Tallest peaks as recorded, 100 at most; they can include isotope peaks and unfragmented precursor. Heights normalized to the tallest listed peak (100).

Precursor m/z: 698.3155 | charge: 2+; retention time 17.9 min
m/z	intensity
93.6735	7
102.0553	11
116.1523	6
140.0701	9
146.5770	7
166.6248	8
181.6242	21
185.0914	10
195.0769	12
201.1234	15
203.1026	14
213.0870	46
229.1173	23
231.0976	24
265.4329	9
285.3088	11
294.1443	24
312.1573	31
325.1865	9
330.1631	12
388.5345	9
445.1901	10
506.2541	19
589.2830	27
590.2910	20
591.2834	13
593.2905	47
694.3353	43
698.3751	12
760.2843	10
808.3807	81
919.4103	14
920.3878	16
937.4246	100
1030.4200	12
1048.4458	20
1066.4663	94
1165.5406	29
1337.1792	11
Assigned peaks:
y4	506.25
y5	593.29
y6	694.34
y7	808.38
y8	937.42
y9	1066.47
y10	1165.54
b2	231.10
b3	330.16
y8-H2O	919.41
y9-H2O	1048.45
b2-H2O	213.09
b3-H2O	312.16
a1	102.06
a2	203.10
internal TV	201.12
internal VE	229.12
First choice: ETVEENTSTTER
How sure: 99%
Not ruled out: -
Modifications: none
Calculated monoisotopic mass: 1394.6161 Da
Explained intensity: 69%
Bond coverage: 7 of 11
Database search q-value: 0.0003
Observed mass: 1394.616 Da
Stretches of unproven order: E1-T2, T9-R12

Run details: Sample origin: Arabidopsis thaliana. Experimental condition: genotype: DCS2 overexpression (YFP tag); treatment: immunoprecipitation bait DCS2 (YFP tag). enzyme=trypsin. Precursors were fragmented using HCD; instrument: Orbitrap Fusion.